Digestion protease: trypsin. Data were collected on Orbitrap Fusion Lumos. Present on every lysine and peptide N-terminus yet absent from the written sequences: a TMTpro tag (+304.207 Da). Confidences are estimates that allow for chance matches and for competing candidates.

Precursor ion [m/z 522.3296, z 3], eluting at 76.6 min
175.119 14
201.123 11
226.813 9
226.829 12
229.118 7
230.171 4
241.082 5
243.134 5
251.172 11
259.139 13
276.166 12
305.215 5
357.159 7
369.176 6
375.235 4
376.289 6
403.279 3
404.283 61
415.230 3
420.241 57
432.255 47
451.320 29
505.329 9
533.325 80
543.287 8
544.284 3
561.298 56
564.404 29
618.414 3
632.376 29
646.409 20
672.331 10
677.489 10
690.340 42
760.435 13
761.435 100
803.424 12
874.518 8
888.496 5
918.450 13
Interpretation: VPMQQLLK, almost certain, 99%
Elemental formula: C59[13C]14H127N13[15N]4O17S
Theoretical neutral mass: 1563.9668 Da
Precursor error: +0.1 ppm
Explained intensity: 25%
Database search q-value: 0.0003
Precursor neutral mass: 1563.967 Da
Residues whose order the peaks leave open: P2-M3
Identified fragments:
m/z 451.320: y1
m/z 564.404: y2
m/z 677.489: y3
m/z 403.279: y4++
m/z 404.283: b1
m/z 632.376: b3
m/z 760.435: b4
m/z 888.496: b5
m/z 376.289: a1
m/z 357.159: internal PMQ
m/z 305.215: whole tag
Apparently also in the isolation window: DLLDLEEGVTR, 3+, precursor 521.96. Ions: y1 175.119, y2 276.166, y3 375.235, y4 432.255, b2 533.325, y5 561.298, b3 646.409, y6 690.340, b4 761.435, y7 803.424, b5 874.518, y8 918.450